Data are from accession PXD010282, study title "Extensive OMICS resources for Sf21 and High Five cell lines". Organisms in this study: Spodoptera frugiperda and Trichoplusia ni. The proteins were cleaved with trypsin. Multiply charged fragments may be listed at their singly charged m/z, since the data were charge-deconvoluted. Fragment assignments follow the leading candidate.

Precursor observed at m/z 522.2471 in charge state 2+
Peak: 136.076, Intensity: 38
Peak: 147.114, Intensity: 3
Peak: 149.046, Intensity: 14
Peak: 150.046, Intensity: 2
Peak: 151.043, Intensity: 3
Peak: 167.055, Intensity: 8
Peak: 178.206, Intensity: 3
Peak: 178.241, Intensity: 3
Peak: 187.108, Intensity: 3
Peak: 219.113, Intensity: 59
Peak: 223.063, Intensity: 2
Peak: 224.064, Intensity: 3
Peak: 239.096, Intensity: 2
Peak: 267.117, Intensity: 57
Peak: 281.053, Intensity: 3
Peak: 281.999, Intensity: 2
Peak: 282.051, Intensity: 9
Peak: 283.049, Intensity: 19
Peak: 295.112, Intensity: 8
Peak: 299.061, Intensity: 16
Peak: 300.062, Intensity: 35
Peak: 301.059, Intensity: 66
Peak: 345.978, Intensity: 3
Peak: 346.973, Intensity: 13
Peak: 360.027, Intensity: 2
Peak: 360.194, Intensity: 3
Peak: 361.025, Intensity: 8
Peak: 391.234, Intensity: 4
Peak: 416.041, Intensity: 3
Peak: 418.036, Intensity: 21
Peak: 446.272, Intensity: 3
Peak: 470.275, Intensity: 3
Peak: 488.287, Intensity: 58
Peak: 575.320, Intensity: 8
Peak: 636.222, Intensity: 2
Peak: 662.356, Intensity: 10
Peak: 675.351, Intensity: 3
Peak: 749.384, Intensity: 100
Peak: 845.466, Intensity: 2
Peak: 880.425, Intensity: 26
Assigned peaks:
147.114,y(1) +K
391.234,y(3) +PF
488.287,y(4) +P
575.320,y(5) +S
662.356,y(6) +S
749.384,y(7) +S
880.425,y(8) +M
295.112,b(2) +YM
470.275,y(4)-H2O
267.117,a(2)
136.076,Y immonium
Interpretation: YMSSSPPFK
Confidence: 99%
PTMs: none | Precursor error: +0.3 ppm | Backbone bonds with an ion: 7 of 8 | Measured neutral mass: 1042.480 Da